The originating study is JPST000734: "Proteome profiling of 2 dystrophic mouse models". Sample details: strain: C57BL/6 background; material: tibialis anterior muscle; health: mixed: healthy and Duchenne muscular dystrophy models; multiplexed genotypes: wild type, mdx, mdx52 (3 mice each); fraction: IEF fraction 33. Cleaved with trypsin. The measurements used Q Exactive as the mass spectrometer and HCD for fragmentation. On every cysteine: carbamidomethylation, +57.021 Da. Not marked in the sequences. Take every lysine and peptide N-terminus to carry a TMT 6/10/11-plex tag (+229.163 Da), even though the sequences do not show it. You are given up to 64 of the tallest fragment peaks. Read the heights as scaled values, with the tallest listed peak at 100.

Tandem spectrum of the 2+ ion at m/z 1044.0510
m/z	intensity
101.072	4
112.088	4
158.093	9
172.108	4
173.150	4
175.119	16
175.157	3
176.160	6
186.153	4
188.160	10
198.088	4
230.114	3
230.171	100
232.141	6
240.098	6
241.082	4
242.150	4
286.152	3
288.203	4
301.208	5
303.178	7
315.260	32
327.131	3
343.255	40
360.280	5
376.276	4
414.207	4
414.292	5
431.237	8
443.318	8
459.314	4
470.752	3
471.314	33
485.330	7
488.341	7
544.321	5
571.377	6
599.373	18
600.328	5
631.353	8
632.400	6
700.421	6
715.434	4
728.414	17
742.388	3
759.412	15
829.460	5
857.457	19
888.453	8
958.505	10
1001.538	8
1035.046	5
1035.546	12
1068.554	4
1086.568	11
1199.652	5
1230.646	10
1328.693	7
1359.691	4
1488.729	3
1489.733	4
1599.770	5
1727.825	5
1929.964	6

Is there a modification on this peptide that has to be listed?
The answer is no.

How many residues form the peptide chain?
16 amino acid residues.

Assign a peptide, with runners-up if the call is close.
LQQEETQLEQSIQAGR [99%]

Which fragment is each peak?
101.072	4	Q immonium
112.088	4	R-NH3 immonium
158.093	9	y1-NH3
172.108	4	?
173.150	4	?
175.119	16	y1
175.157	3	?
176.160	6	?
186.153	4	?
188.160	10	?
198.088	4	?
230.114	3	TQ internal
230.171	100	whole tag
232.141	6	y2
240.098	6	?
241.082	4	?
242.150	4	QL internal
286.152	3	y3-NH3
288.203	4	?
301.208	5	?
303.178	7	y3
315.260	32	a1
327.131	3	?
343.255	40	b1
360.280	5	?
376.276	4	?
414.207	4	y4-NH3
414.292	5	?
431.237	8	y4
443.318	8	a2
459.314	4	?
470.752	3	?
471.314	33	b2
485.330	7	?
488.341	7	?
544.321	5	y5
571.377	6	a3
599.373	18	b3
600.328	5	?
631.353	8	y6
632.400	6	?
700.421	6	a4
715.434	4	?
728.414	17	b4
742.388	3	y7-NH3
759.412	15	y7
829.460	5	a5
857.457	19	b5
888.453	8	y8
958.505	10	b6
1001.538	8	y9
1035.046	5	precursor-H2O++
1035.546	12	precursor-NH3++
1068.554	4	b7-H2O
1086.568	11	b7
1199.652	5	b8
1230.646	10	y11
1328.693	7	b9
1359.691	4	y12
1488.729	3	y13
1489.733	4	y13 iso1
1599.770	5	y14-NH3
1727.825	5	y15-NH3
1929.964	6	?

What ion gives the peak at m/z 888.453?
m/z 888.453 represents y8, namely the last 8 residues (EQSIQAGR), charge 1+.

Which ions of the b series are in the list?
b1, b2, b3, b4, b5, b6, b7, b8 and b9.

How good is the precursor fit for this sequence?
The m/z calculates to 1044.0502, so the error is +0.8 ppm.

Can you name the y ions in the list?
y1, y2, y3, y4, y5, y6, y7, y8, y9, y11, y12 and y13.